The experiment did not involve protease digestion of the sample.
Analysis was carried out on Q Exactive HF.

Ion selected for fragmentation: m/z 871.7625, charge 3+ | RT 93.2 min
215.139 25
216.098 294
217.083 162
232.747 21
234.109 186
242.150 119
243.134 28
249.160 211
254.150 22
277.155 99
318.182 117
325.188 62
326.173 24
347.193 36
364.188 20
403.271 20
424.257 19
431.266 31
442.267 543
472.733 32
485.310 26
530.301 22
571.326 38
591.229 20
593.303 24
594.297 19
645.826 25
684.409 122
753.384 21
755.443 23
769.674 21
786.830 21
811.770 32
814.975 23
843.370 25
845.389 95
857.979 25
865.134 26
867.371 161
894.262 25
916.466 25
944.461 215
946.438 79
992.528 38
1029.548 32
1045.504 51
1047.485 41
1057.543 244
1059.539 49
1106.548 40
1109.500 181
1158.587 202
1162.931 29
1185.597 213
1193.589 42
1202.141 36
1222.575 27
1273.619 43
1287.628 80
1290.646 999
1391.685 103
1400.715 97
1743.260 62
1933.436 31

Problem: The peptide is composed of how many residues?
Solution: It has 23 residues.

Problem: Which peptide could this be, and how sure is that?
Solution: LYSSSDDVIELTPSNFNREVIQS (99%)

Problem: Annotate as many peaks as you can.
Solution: y11 (1290.646), y2-18 (216.098), a2 (249.160), y2 (234.109), b10 (1109.500), y2-17 (217.083), b8 (867.371), int(IQ) (242.150), y12 (1391.685), b2 (277.155), y11-17 (1273.619), y10 (1193.589), y9 (1106.548), y8 (992.528), y3 (347.193), int(IE) (243.134), b11 (1222.575), int(LT) (215.139), y11(2+) (645.826), b3 (364.188)

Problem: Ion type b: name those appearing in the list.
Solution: b2, b3, b8, b10 and b11.

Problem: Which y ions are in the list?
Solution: y2, y3, y8, y9, y10, y11 and y12.